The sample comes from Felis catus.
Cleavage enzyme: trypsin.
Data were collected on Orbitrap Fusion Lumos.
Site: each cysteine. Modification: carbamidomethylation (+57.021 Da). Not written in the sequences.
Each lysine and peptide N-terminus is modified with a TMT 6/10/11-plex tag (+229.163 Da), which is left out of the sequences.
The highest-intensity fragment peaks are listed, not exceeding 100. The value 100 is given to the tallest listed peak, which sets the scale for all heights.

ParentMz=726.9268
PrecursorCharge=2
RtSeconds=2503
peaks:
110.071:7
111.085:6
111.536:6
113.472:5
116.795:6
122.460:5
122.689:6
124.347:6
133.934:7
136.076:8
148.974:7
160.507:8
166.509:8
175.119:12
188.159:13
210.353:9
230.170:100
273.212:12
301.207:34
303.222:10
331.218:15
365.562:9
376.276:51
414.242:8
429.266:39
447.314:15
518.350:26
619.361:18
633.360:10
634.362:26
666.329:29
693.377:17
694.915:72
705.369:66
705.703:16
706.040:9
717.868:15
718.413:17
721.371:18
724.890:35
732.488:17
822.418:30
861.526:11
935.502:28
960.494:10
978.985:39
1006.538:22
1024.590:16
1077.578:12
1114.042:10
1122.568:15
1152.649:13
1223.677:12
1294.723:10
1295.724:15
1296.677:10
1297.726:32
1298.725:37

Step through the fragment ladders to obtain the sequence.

The precursor, m/z 726.9268 with charge state 2+, has neutral mass 1451.839 Da.

The y series goes from the C-terminus, and its starting value is water plus a proton (19.018):
y1 376.276: +357.258 = K(+229.16)
y2 447.314: +71.038 = A
y3 518.350: +71.036 = A
y5 732.488: +214.138 = perhaps L/I + T (order unknown)
y6 861.526: +129.038 = E
y7 1024.590: +163.064 = Y
y8 1152.649: +128.059 = Q
Delta (MH+ - last y): 300.20 = A with the terminal +229.16

The b series is read from the N-terminus and starts from a proton (1.007):
b1 301.207: +300.200 = A with the terminal +229.16
b2 429.266: +128.059 = Q
b4 721.371: +292.105 = perhaps E + Y (order unknown)
b5 822.418: +101.047 = T
b6 935.502: +113.084 = L/I
b7 1006.538: +71.036 = A
b8 1077.578: +71.040 = A
From the last b ion to the whole peptide (MH+, less water): 357.26 = K(+229.16)

Spectrum assigned to AQYETIAAK (calc. 1451.839 Da). The masses do not tell L from I, so that choice is not read from the ladders.

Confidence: 0.99
Ion assignments:
136.076  immonium Y
230.170  tag ion
273.212  a1
301.207  b1
376.276  y1
429.266  b2
447.314  y2
518.350  y3
693.377  a4
718.413  prec-NH3++
721.371  b4
732.488  y5
822.418  b5
861.526  y6
935.502  b6
1006.538  b7
1024.590  y7
1077.578  b8
1152.649  y8